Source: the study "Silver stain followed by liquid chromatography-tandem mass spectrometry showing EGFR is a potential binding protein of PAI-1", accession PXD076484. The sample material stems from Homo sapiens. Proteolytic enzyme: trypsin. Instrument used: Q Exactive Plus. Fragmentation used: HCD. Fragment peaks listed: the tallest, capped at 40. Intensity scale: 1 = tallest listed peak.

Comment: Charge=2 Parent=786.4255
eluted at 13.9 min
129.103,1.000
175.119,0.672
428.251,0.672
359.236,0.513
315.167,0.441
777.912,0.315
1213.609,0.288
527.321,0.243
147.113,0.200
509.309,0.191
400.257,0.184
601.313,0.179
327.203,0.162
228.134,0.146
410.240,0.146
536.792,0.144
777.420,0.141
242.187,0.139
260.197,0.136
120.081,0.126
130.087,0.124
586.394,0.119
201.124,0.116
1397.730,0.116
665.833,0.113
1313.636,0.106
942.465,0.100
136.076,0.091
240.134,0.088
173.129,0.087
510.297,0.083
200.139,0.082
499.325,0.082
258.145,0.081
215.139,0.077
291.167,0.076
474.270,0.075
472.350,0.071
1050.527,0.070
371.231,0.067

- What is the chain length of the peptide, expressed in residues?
  13 residues in total.

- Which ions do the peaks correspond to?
  175.119 → y1 +R
474.270 → y4 +DIA
536.792 → y9^2
601.313 → y10^2 +E
665.833 → y11^2 +E
242.187 → b2 +LK
371.231 → b3 +E
1213.609 → b10
1397.730 → b12 +IA
1313.636 → y11-17
777.420 → p-18^2
777.912 → p-17^2

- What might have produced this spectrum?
  LKEELEEARDIAR
Conf.: 99%